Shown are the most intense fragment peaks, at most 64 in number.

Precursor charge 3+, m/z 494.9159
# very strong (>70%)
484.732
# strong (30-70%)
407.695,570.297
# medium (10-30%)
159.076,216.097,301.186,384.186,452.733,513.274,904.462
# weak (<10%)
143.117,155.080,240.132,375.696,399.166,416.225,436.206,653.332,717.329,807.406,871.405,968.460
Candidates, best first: {"TGGISVPGPM(+15.99)GPSGPR": "good, 90%", "TGGISVPGP(+15.99)MGPSGPR": "speculative, 5%"}
The doubt is over which residue is modified.
PTMs: oxidation on M10
Mass error: -2.6 ppm
From protein: Collagen alpha-1(I) chain (COL1A1, P02452)
Neutral mass: 1481.726 Da
Stretches of unproven order: T1-G2, I4-V6, S13-R16
Fragment matches for the first candidate: 416.225 = y4 | 513.274 = y5 | 570.297 = y6 | 717.329 = y7 | 407.695 = y8^2+ | 871.405 = y9 | 436.206 = y9^2+ | 968.460 = y10 | 484.732 = y10^2+ | 159.076 = b2 | 216.097 = b3 | 653.332 = y7-64 | 375.696 = y8-64^2+ | 807.406 = y9-64 | 904.462 = y10-64 | 452.733 = y10-64^2+ | 155.080 = PG internal | 399.166 = PGPM(+15.99) internal

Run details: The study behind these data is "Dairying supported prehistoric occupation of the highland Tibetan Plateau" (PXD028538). The sample comes from Homo sapiens. Paleoproteomic study of ancient dental calculus from 40 individuals at archaeological sites across the interior Tibetan Plateau, spanning the late Neolithic to the Imperial period, to trace the onset of dairy consumption. Individuals were grouped by whether they came from arable or non-arable (high-altitude steppe) regions. Extraction blanks and ancient sheep bone positive controls were processed with each of five extraction batches. enzyme=trypsin. These spectra were measured on Q Exactive.